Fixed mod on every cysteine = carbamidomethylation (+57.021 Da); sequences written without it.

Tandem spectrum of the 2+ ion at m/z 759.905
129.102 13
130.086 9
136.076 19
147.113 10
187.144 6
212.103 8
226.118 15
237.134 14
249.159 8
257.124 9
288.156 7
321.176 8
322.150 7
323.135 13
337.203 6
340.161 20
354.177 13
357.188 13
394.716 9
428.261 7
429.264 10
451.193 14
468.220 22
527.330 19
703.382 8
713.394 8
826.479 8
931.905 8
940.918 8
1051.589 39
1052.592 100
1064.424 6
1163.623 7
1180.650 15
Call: NPQQPGALADVPGVR (secure, 99%)
PTMs: none
Calculated monoisotopic mass: 1517.7950 Da
Matched intensity: 40%
Backbone bonds with an ion: 7 of 14
Precursor neutral mass: 1517.795 Da
Order taken from the database: N1-P2, P5-A7, A9-D10, P12-R15
Fragment annotation: 428.261 = y_4, 527.330 = y_5, 713.394 = y_7, 826.479 = y_8, 1051.589 = y_11, 212.103 = b_2, 340.161 = b_3, 468.220 = b_4, 322.150 = b_3-18, 323.135 = b_3-17, 451.193 = b_4-17, 226.118 = int. PGA, 354.177 = int. PQQ

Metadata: Metaproteomic analysis of biological traces recovered from historical garments to identify proteins from humans, microbes and other organisms. Thirteen textile samples were analysed. The sample: material: biological traces on historical clothing; extract: SDS-PAGE single band, trypsin digest. The digesting enzyme was trypsin. Recorded on Orbitrap Astral.